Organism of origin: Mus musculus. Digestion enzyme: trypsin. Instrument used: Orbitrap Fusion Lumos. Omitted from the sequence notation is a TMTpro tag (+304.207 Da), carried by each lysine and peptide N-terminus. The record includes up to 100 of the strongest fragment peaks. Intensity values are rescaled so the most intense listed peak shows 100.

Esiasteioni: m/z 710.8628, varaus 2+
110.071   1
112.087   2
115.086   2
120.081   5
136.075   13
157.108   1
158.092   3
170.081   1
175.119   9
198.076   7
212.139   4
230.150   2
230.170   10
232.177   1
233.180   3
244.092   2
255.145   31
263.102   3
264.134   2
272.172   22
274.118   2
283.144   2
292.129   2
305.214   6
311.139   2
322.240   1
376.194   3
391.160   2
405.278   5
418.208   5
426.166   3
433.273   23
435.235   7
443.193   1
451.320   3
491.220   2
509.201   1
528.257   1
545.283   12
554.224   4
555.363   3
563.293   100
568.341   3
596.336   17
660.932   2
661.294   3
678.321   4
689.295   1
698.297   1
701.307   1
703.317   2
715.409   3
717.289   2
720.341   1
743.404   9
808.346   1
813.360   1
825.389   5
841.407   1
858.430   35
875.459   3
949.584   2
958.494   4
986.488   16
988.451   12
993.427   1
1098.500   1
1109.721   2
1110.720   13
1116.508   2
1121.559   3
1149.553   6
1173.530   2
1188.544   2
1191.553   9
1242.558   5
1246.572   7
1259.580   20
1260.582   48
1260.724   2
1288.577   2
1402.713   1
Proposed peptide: QYFDQYPR
Probability correct: 0.99
Other contenders: -
PTMs: only the fixed ones
Precursor mass error: +0.2 ppm
Bonds covered: 7 of 7
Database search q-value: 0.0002
Protein's organism: Mus musculus
Neutral mass: 1419.711 Da
Labelled peaks:
  175.119 y1
  272.172 y2
  435.235 y3
  563.293 y4
  678.321 y5
  825.389 y6
  988.451 y7
  433.273 b1
  596.336 b2
  743.404 b3
  858.430 b4
  986.488 b5
  1149.553 b6
  157.108 y1-H2O
  158.092 y1-NH3
  255.145 y2-NH3
  418.208 y3-NH3
  545.283 y4-H2O
  661.294 y5-NH3
  841.407 b4-NH3
  405.278 a1
  568.341 a2
  715.409 a3
  958.494 a5
  1121.559 a6
  244.092 internal DQ
  263.102 internal FD
  264.134 internal QY-CO
  283.144 internal YF-CO
  292.129 internal QY
  311.139 internal YF
  391.160 internal FDQ
  426.166 internal YFD
  554.224 internal YFDQ
  112.087 immonium R-NH3
  120.081 immonium F
  136.075 immonium Y
  305.214 intact tag